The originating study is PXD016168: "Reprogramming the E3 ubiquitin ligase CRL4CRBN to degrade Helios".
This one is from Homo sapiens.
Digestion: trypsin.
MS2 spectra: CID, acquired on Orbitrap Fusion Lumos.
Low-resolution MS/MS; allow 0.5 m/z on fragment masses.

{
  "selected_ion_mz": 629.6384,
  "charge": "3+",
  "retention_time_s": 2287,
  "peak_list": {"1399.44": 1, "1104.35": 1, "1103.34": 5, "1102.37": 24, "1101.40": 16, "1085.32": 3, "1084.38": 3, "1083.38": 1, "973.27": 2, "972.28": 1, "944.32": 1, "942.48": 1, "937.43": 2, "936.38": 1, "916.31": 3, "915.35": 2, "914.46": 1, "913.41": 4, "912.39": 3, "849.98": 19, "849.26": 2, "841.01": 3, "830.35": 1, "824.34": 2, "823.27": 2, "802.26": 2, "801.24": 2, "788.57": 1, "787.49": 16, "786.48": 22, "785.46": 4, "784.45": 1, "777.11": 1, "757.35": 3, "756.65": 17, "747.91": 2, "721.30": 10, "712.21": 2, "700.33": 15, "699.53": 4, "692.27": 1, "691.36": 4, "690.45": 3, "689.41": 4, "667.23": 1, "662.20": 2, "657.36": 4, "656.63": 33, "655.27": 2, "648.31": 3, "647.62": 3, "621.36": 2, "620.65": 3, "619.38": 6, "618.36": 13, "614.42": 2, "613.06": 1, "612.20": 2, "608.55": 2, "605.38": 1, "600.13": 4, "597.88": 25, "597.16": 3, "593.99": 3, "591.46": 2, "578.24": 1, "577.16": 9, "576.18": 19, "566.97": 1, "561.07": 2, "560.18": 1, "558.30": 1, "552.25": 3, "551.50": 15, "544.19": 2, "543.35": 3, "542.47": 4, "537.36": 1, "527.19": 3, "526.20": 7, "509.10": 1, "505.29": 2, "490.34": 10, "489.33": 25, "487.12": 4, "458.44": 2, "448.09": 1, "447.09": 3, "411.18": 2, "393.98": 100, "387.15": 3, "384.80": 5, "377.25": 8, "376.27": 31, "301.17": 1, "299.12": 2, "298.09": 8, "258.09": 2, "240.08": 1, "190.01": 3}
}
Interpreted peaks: 376.27 (y1 +K[TMT6plex]) | 489.33 (y2 +I) | 618.36 (y3 +E) | 689.41 (y4 +A) | 786.48 (y5 +P) | 393.98 (y5++) | 656.63 (y10++) | 721.30 (y11++ +E) | 190.01 (b1 +[Acetyl]-M[Oxidation]) | 447.09 (b3 +EQ) | 576.18 (b4 +E) | 801.24 (b6 +PQ) | 915.35 (b7 +N) | 1101.40 (b9 +GE) | 551.50 (b9++) | 756.65 (b13++) | 1084.38 (b9-NH3) | 377.25 (y1 isotope) | 490.34 (y2 isotope) | 577.16 (b4 isotope) | 619.38 (y3 isotope)
ID: [Acetyl]-M[Oxidation]EQEPQNGEPAEIK[TMT6plex] [99%]
Chemical formula: C76[13C]4H128N19[15N]O30S | Calculated mass: 1885.8930 Da | Precursor mass error: +0.2 ppm | Matched intensity: 56% | Protein match: Spartin (SPART, Q8N0X7) | Observed mass: 1885.893 Da